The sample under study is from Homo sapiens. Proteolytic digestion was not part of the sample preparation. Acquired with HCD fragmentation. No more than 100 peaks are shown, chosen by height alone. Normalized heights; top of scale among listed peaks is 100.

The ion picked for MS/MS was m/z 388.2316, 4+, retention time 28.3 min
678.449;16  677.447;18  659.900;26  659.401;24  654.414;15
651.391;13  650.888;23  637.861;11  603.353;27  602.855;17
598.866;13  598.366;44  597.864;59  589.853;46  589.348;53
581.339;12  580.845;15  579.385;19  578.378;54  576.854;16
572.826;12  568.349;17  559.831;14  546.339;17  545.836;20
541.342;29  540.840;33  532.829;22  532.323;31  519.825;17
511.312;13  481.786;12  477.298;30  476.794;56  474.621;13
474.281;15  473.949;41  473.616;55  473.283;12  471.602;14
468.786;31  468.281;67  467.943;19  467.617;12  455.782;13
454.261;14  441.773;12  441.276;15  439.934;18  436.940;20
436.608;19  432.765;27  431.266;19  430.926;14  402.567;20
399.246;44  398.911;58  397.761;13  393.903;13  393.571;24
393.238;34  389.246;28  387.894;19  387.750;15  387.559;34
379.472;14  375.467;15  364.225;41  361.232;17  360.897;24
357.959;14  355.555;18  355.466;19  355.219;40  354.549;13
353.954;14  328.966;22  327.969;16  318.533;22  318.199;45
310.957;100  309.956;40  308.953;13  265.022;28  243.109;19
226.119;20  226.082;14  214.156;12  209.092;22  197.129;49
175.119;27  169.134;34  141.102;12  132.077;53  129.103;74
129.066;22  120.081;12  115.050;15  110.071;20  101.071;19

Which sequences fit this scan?
NQINKASPRRLPR, probability 99%

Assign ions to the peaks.
- 101.071: imm Q
- 175.119: y1
- 226.082: b2-NH3
- 243.109: b2
- 318.199: y8³⁺
- 318.533: y8³⁺ M+1
- 360.897: y9³⁺
- 361.232: y9³⁺ M+1
- 397.761: y6²⁺
- 398.911: y10³⁺
- 399.246: y10³⁺ M+1
- 432.765: y7-NH3²⁺
- 436.608: y11³⁺
- 436.940: y11³⁺ M+1
- 441.276: y7²⁺
- 468.281: y8-NH3²⁺
- 468.786: y8-NH3²⁺ M+1
- 476.794: y8²⁺
- 477.298: y8²⁺ M+1
- 532.323: y9-NH3²⁺
- 532.829: y9-NH3²⁺ M+1
- 540.840: y9²⁺
- 541.342: y9²⁺ M+1
- 589.348: y10-NH3²⁺
- 589.853: y10-NH3²⁺ M+1
- 597.864: y10²⁺
- 598.366: y10²⁺ M+1
- 598.866: y10²⁺ M+2
- 654.414: y11²⁺

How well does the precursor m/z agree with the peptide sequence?
That is an error of +0.8 ppm, since the calculated m/z is 388.2313.

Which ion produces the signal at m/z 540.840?
Ion y9²⁺ is the peak at m/z 540.840: the last 9 residues (KASPRRLPR), charge 2+.

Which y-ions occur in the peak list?
y1, y6, y7, y8, y9, y10 and y11.